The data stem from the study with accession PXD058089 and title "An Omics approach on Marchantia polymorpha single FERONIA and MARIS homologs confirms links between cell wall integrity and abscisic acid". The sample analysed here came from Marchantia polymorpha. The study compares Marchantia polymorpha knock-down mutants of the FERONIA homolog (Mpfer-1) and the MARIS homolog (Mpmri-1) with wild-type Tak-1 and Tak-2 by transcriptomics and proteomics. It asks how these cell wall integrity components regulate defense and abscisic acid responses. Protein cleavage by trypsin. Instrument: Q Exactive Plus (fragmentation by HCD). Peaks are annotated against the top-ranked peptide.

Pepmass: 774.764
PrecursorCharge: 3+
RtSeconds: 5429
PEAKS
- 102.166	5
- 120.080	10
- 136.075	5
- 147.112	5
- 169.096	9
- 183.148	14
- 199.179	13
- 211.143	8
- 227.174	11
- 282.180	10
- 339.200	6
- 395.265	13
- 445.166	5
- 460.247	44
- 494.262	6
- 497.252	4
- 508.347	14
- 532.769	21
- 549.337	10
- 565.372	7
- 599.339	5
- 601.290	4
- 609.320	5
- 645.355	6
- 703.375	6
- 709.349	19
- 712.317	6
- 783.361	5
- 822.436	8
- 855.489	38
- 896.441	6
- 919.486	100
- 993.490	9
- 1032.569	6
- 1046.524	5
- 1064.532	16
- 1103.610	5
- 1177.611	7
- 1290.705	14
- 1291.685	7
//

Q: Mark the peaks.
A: y1 at 147.11, y4 at 494.26, y6 at 709.35, y7 at 822.44, y8 at 919.49, y8^2 at 460.25, y9 at 1032.57, y10 at 1103.61, b2 at 227.17, b4 at 395.27, b5 at 508.35, b6 at 565.37, b14 at 1290.71, y6-CH4SO at 645.36, y8-CH4SO at 855.49, a2 at 199.18, PA internal at 169.10, LP-CO internal at 183.15, LP internal at 211.14, LPA internal at 282.18, PALG internal at 339.20, PALGPL internal at 549.34

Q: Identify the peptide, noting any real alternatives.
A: LLPALGPLGSDGQALPLSQSM[+15.9949]LK, almost certain, 99%